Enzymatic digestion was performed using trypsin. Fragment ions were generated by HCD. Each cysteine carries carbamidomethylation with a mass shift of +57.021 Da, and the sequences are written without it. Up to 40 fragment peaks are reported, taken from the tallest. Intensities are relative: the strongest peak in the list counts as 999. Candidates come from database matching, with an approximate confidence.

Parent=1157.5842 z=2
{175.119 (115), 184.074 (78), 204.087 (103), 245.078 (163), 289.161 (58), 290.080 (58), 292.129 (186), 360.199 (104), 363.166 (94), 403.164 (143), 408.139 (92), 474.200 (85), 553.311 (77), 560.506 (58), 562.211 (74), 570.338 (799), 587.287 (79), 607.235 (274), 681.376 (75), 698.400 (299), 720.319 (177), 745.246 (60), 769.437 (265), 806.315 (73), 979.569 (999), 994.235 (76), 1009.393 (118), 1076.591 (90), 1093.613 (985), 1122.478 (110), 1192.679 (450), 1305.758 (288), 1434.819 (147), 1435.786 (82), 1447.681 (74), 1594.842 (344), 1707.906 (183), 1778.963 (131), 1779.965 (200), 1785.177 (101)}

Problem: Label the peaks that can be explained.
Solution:
175.12	y(1) +R
289.16	y(2) +N
360.20	y(3) +A
570.34	y(5) +PL
698.40	y(6) +Q
769.44	y(7) +A
979.57	y(9) +PI
1093.61	y(10) +N
1192.68	y(11) +V
1305.76	y(12) +L
1434.82	y(13) +E
1594.84	y(14) +C
1707.91	y(15) +L
1778.96	y(16) +A
245.08	b(2) +DE
408.14	b(3) +Y
607.24	b(5) +QA
720.32	b(6) +L
1009.39	b(8) +CE
1122.48	b(9) +L
553.31	y(5)-NH3
681.38	y(6)-NH3
1076.59	y(10)-NH3
290.08	internal CE
292.13	internal YQ
363.17	internal YQA
403.16	internal LCE
474.20	internal ALCE
1779.97	y(16) M+1

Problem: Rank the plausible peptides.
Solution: DEYQALCELVNPIAQPLANR
Confidence in the match: 0.99